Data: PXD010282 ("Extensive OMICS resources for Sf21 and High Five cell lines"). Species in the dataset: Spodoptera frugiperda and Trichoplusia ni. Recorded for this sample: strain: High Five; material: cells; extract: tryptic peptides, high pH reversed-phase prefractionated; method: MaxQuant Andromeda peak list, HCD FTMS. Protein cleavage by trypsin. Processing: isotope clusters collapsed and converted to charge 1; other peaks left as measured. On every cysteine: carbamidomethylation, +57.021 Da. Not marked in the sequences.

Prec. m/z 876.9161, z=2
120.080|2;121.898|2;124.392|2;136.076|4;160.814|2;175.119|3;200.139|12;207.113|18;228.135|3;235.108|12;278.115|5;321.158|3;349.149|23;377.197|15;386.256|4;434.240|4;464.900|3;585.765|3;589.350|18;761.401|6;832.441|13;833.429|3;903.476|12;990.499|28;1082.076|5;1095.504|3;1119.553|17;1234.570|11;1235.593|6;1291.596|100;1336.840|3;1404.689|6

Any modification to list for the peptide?
The answer is no.

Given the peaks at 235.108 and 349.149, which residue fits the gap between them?
Between the peaks lies a gap of 114.041, matching asparagine (N), for which the residue mass is 114.043.

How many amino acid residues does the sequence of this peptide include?
17 residues.

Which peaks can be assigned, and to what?
175.119 y1, 377.197 y3, 589.350 y5, 761.401 y7, 832.441 y8, 903.476 y9, 990.499 y10, 1119.553 y11, 1234.570 y12, 1291.596 y13, 1404.689 y14, 235.108 b2, 349.149 b3, 207.113 a2, 321.158 a3, 200.139 internal NI-28, 228.135 internal NI, 278.115 internal YN, 136.076 imm. Y

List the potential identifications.
AYNIGDESAAGDLVAMR - confident, 99%

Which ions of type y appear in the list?
y1, y3, y5, y7, y8, y9, y10, y11, y12, y13 and y14.